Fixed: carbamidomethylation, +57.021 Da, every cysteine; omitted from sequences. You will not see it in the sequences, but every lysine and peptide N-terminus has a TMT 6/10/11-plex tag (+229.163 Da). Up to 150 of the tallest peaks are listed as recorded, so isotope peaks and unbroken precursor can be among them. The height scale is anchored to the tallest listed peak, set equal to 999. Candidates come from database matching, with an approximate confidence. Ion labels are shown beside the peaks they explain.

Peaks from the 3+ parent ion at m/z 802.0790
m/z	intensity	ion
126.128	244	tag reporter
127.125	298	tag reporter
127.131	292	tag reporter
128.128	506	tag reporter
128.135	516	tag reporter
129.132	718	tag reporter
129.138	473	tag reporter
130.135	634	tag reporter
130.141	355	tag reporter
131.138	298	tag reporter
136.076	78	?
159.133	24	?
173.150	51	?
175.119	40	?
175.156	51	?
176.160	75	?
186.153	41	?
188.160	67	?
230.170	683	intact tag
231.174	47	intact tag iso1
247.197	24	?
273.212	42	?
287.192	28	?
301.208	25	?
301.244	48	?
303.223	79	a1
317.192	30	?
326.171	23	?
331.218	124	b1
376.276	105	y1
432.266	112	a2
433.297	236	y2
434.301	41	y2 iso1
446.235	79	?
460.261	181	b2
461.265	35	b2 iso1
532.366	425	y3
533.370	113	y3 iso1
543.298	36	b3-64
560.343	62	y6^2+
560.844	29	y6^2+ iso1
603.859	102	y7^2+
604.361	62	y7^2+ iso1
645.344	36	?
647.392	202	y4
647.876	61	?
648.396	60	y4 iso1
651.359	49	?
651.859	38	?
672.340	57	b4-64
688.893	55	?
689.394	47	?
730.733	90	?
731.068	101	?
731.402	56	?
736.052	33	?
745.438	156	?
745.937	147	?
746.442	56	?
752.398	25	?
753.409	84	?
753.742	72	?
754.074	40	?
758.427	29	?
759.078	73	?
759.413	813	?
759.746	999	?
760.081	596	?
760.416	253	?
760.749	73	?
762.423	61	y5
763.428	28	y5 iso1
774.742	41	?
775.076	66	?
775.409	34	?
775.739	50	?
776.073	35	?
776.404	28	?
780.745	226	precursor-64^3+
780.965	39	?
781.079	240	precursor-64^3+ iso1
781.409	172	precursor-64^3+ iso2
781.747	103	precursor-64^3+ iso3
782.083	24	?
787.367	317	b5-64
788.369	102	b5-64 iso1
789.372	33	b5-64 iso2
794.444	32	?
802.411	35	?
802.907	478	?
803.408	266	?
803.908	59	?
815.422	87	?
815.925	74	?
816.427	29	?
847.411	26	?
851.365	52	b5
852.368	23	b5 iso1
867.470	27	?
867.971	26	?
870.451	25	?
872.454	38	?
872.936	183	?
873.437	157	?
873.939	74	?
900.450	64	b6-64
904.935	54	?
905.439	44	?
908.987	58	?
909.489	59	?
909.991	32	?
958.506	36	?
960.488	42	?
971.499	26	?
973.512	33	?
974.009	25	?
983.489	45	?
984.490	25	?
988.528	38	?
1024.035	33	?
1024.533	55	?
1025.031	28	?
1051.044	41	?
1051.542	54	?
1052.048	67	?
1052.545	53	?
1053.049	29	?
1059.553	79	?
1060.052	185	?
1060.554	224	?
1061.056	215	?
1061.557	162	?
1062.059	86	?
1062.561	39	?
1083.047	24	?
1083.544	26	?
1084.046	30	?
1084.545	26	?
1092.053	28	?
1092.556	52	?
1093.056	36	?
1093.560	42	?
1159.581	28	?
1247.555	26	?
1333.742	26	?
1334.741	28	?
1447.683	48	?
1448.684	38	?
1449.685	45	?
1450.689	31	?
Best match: TEM(+15.99)EDLM(+15.99)SSKDDVGK (99%)
Modified residues: oxidation on M3 and oxidation on M7
Intensity explained: 49%
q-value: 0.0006
Protein match: Myosin-9 (Myh9, Q8VDD5)
Organism: Mus musculus
Neutral mass: 2403.215 Da
Residues whose order the peaks leave open: M3-D5, L6-S8

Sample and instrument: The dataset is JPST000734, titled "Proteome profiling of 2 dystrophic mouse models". Source organism: Mus musculus. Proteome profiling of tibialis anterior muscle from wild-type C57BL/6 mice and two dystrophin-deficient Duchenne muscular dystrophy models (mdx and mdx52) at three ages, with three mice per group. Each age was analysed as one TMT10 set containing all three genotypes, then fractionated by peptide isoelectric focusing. Experimental condition: strain: C57BL/6 background; material: tibialis anterior muscle; health: mixed: healthy and Duchenne muscular dystrophy models; time: 16 weeks of age; multiplexed genotypes: wild type, mdx, mdx52 (3 mice each); fraction: IEF fraction 23. The protein sample was treated with trypsin for digestion. Instrument used: Q Exactive. Fragmentation used: HCD.